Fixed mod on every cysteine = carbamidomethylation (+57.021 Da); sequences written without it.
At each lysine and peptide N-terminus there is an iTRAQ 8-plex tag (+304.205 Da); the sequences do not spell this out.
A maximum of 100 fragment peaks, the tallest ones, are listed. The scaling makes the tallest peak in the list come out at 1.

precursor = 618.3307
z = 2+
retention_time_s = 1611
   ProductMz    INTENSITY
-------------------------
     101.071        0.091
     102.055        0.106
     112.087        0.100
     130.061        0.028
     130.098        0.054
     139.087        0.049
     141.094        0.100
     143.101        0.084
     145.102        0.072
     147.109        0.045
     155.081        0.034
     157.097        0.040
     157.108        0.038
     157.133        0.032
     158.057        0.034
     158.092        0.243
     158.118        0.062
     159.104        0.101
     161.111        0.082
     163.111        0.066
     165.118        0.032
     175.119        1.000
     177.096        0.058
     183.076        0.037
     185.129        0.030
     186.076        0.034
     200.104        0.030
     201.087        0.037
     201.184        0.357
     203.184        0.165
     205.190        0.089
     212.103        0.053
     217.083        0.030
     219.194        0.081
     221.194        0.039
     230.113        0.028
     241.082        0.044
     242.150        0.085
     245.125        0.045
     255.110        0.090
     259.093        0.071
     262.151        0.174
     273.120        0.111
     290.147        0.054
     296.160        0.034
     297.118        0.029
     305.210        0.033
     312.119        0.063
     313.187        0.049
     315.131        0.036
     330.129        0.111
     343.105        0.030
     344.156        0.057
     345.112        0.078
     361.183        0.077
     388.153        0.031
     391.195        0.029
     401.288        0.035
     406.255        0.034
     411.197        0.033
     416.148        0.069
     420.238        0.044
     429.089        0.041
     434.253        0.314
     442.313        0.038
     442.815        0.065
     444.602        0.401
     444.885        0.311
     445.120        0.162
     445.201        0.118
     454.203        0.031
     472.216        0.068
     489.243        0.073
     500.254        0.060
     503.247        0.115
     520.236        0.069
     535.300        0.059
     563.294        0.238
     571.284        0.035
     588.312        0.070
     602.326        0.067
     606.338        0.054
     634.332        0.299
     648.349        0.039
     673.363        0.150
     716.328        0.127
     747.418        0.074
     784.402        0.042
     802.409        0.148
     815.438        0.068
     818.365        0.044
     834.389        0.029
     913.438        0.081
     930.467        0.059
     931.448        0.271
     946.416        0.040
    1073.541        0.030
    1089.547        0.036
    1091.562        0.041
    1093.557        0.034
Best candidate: EEALQADR
Chance of being right: 0.99
PTMs: only the fixed ones
Formula: C44[13C]7H86N15[15N]O19
Calculated mass: 1234.6460 Da
Precursor mass error: +0.7 ppm
Observed mass: 1234.647 Da
Assigned peaks: 101.071 imm(Q); 102.055 imm(E); 112.087 imm(R-NH3); 157.108 y1-H2O; 158.092 y1-NH3; 175.119 y1; 245.125 y4++; 273.120 y2-NH3; 290.147 y2; 305.210 tag ion; 313.187 internal ALQ; 315.131 internal QAD; 344.156 y3-NH3; 361.183 y3; 406.255 a1; 434.253 b1; 472.216 y4-NH3; 489.243 y4; 535.300 a2; 563.294 b2; 602.326 y5; 606.338 a3; 634.332 b3; 673.363 y6; 747.418 b4; 784.402 y7-H2O; 802.409 y7

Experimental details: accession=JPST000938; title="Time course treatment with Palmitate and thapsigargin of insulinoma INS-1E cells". The sample derives from Rattus rattus. Recorded for this sample: material: INS-1E insulinoma cells; strain: INS-1E. Cleavage enzyme: trypsin. Spectra were recorded on LTQ Orbitrap Velos using HCD fragmentation.